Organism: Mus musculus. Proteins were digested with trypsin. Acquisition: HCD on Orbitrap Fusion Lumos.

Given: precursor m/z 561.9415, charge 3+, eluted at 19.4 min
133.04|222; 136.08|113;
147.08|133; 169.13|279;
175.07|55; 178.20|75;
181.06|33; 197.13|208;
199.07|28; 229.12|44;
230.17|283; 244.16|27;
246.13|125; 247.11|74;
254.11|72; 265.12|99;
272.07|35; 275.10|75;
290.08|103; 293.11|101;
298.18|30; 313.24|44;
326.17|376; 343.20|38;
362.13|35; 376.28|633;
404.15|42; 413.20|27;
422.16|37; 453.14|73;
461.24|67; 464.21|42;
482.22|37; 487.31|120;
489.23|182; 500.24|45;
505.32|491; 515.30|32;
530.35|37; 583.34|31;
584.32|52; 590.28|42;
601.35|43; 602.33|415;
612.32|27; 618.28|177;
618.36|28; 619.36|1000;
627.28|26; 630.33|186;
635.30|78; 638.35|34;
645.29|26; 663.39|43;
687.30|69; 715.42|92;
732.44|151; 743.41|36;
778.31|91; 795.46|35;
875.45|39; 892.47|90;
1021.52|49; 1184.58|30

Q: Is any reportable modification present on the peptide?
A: Yes: carbamidomethylation on C8 and a TMT 6/10/11-plex tag on K12.

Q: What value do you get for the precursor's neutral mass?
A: M = (m/z − 1.00728) × 3 = 1682.803 Da.

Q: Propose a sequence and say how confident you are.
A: SSPVEYEC(cam)INEK(tmt), very strong

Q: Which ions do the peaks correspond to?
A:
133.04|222 [immonium C(cam)]; 136.08|113 [immonium Y];
147.08|133 [a2]; 169.13|279 [internal PV-CO];
175.07|55 [b2]; 178.20|75 [unassigned];
181.06|33 [unassigned]; 197.13|208 [internal PV];
199.07|28 [unassigned]; 229.12|44 [internal VE];
230.17|283 [whole tag]; 244.16|27 [y2-H2O(2+)];
246.13|125 [unassigned]; 247.11|74 [unassigned];
254.11|72 [b3-H2O]; 265.12|99 [internal EY-CO];
272.07|35 [internal EC(cam)-H2O]; 275.10|75 [internal EY-H2O];
290.08|103 [internal EC(cam)]; 293.11|101 [internal EY];
298.18|30 [unassigned]; 313.24|44 [unassigned];
326.17|376 [internal PVE]; 343.20|38 [unassigned];
362.13|35 [unassigned]; 376.28|633 [y1];
404.15|42 [internal EYE-H2O]; 413.20|27 [internal SPVE];
422.16|37 [internal EYE]; 453.14|73 [internal YEC(cam)];
461.24|67 [unassigned]; 464.21|42 [unassigned];
482.22|37 [b5-H2O]; 487.31|120 [y2-H2O];
489.23|182 [internal PVEY]; 500.24|45 [b5];
505.32|491 [y2]; 515.30|32 [unassigned];
530.35|37 [unassigned]; 583.34|31 [unassigned];
584.32|52 [unassigned]; 590.28|42 [unassigned];
601.35|43 [y3-H2O]; 602.33|415 [y3-NH3];
612.32|27 [unassigned]; 618.28|177 [internal PVEYE];
618.36|28 [unassigned]; 619.36|1000 [y3];
627.28|26 [unassigned]; 630.33|186 [unassigned];
635.30|78 [unassigned]; 638.35|34 [unassigned];
645.29|26 [b6-H2O]; 663.39|43 [unassigned];
687.30|69 [unassigned]; 715.42|92 [y4-NH3];
732.44|151 [y4]; 743.41|36 [unassigned];
778.31|91 [internal PVEYEC(cam)]; 795.46|35 [unassigned];
875.45|39 [y5-NH3]; 892.47|90 [y5];
1021.52|49 [y6]; 1184.58|30 [y7]